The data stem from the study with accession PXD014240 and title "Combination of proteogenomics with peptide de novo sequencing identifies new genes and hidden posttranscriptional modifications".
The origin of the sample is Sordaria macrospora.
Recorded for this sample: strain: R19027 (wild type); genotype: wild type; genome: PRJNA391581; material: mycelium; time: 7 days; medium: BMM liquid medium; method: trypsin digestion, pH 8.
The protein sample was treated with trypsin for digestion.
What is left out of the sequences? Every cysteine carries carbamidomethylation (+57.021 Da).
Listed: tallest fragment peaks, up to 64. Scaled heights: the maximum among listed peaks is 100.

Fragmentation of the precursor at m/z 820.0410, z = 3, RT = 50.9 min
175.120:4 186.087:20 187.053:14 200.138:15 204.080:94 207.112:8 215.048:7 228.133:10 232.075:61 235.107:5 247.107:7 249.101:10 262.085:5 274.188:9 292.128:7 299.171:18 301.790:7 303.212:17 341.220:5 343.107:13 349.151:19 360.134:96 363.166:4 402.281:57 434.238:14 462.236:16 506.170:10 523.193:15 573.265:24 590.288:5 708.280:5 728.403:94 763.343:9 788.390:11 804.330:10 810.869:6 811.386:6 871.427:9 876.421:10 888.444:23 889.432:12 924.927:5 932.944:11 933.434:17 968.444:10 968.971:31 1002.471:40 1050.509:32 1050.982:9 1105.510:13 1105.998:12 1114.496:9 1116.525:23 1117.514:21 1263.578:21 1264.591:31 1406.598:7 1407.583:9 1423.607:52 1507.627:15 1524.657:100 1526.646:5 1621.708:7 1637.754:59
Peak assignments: y2 +RK 303.212, y3 +V 402.281, y6 +PND 728.403, y7 +C 888.444, y8 +N 1002.471, y9 +N 1116.525, y10 +F 1263.578, y11 +C 1423.607, y12 +T 1524.657, y13 +I 1637.754, y15(2+) +NI 932.944, y16(2+) +A 968.444, b2 +CA 232.075, b3 +Q 360.134, b4 +Y 523.193, b6 +AN 708.280, y11-17 1406.598, y12-17 1507.627, y13-17(2+) 810.869, y18-17(2+) 1105.510, b3-17 343.107, b4-17 506.170, b7-17 804.330, a2 204.080, int. AN 186.087, int. NI-28 200.138, int. YA-28 207.112, int. NI 228.133, int. YA 235.107, int. TC 262.085, int. QY 292.128, int. ANI 299.171, int. NII 341.220, int. YAN 349.151, int. AQY 363.166, int. YANI 462.236, y10 isotope 1264.591
Top hit: CAQYANIITCFNNCPNDVRK (99%)
Calculated monoisotopic mass: 2457.0988 Da
Error: +1.0 ppm
Bond coverage: 15 of 19
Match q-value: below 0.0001
Protein's organism: Sordaria macrospora
Residues whose order the peaks leave open: C1-A2, P15-D17, R19-K20